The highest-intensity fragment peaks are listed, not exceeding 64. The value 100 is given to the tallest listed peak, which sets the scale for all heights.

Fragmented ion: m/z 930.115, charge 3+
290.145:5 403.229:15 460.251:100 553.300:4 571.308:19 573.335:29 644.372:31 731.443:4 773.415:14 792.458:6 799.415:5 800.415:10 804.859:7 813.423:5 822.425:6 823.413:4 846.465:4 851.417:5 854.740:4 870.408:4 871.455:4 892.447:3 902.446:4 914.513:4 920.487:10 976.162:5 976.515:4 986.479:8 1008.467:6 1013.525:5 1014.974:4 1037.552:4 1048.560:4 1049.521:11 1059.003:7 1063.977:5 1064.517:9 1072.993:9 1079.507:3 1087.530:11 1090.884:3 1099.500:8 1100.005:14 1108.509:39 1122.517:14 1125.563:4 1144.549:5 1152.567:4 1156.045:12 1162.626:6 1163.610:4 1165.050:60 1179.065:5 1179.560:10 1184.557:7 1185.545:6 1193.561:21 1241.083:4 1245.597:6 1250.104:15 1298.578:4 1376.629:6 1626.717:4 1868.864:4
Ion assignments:
y2	290.145
y3	403.229
y4	460.251
b5-H2O	553.300
b5	571.308
y5	573.335
y6	644.372
y7	773.415
b7	800.415
y15²⁺	851.417
y8	920.487
b9	986.479
y9	1049.521
y19²⁺	1059.003
b10	1087.530
b11	1144.549
y10	1162.626
b12	1245.597
b13	1376.629
b15	1626.717
b17	1868.864
Top hit: IDQTLTQDATGTMSYLQ[+0.9840]FEALGLDR (98%)
Molecular formula: C120H190N30O44S
Monoisotopic mass: 2787.3273 Da
Bond coverage: 17 of 24
Observed mass: 2787.323 Da
Residues whose order the peaks leave open: I1-L5, D8-A9, S14-Y15, D24-R25

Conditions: Proteins were proteolysed with trypsin. Acquisition: CID on LTQ Orbitrap Velos.